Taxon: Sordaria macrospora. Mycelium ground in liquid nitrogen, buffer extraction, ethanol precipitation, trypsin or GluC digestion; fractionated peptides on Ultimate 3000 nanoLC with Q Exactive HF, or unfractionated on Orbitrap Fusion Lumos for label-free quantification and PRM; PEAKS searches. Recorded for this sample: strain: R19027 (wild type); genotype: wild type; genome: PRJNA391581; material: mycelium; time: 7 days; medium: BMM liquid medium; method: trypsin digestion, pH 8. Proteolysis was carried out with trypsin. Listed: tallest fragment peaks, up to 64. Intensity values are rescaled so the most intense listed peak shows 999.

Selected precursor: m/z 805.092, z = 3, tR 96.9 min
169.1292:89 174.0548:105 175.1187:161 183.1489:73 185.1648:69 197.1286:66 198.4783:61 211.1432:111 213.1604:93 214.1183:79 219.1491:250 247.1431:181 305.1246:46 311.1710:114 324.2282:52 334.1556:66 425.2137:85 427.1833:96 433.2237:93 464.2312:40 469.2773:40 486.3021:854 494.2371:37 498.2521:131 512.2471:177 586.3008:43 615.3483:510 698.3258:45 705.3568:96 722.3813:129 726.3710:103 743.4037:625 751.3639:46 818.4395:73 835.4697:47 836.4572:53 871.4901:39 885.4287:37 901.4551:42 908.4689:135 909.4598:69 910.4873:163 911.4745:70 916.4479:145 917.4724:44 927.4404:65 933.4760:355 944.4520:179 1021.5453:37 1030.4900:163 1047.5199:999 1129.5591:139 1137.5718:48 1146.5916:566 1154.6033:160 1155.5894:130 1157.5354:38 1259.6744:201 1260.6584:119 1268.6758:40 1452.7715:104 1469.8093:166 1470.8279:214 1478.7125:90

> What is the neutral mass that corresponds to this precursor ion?
Using (m/z − 1.00728) × 3, the mass is 2412.254 Da.

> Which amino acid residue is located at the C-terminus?
R, arginine.

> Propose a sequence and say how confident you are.
1) VFWPVNNSPLLVNW[Trp->Kynurenin]QEPTLR [0.90]

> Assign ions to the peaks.
175.12 y(1), 183.15 internal PL-28, 185.16 internal LV-28, 197.13 internal PV, 211.14 internal PL, 213.16 internal LV, 214.12 internal VN, 219.15 a(2), 247.14 b(2), 305.12 internal NW[Trp->Kynurenin], 311.17 internal PVN, 324.23 internal PLL, 334.16 internal FW, 425.21 internal PVNN, 433.22 b(3), 469.28 y(4)-17, 486.30 y(4), 512.25 internal PVNNS, 615.35 y(5), 743.40 y(6), 916.45 y(7)-17, 927.44 b(8)-17, 933.48 y(7), 944.45 b(8), 1030.49 y(8)-17, 1047.52 y(8), 1129.56 y(9)-17, 1137.57 b(10)-17, 1146.59 y(9), 1154.60 b(10), 1259.67 y(10), 1452.77 y(12)-17, 1469.81 y(12)

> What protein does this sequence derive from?
laccase (SMACR_08663, A0A8S8ZMV0), residues 298 to 317.

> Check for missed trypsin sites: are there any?
No missed sites.

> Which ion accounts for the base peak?
You are looking at y(8) at m/z 1047.5199, which corresponds to the last 8 residues (NWQEPTLR), charge 1+.

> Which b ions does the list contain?
b2, b3, b8 and b10.